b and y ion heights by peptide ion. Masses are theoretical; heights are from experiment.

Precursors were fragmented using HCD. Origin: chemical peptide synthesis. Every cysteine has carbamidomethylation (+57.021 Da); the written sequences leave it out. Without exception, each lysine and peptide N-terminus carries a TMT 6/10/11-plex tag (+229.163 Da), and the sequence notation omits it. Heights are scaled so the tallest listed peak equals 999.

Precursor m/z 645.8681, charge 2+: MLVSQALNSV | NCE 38
118.086  80 [y1]
205.118  340 [y2]
319.161  80 [y3]
361.211  260 [b1]
474.295  789 [b2]
573.363  959 [b3]
660.395  410 [b4]
788.454  799 [b5]
817.441  10 [y8]
859.491  999 [b6]
972.575  150 [b7]
1086.618  40 [b8]

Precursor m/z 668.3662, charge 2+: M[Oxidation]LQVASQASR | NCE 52
175.119  999 [y1]
262.151  160 [y2]
333.188  170 [y3]
377.206  230 [b1]
461.247  200 [y4]
490.290  110 [b2]
548.279  150 [y5]
618.348  160 [b3]
619.316  200 [y6]
717.417  30 [b4]
718.384  140 [y7]
846.443  120 [y8]
959.527  130 [y9]

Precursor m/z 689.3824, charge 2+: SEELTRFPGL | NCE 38
132.102  30 [y1]
189.123  30 [y2]
286.176  879 [y3]
317.202  180 [b1]
433.245  170 [y4]
446.245  250 [b2]
473.264  999 [b6^2]
546.798  220 [b7^2]
575.287  390 [b3]
589.346  70 [y5]
595.324  50 [b8^2]
688.371  430 [b4]
690.393  150 [y6]
789.419  170 [b5]
803.477  150 [y7]
932.520  150 [y8]
945.520  30 [b6]
1061.563  100 [y9]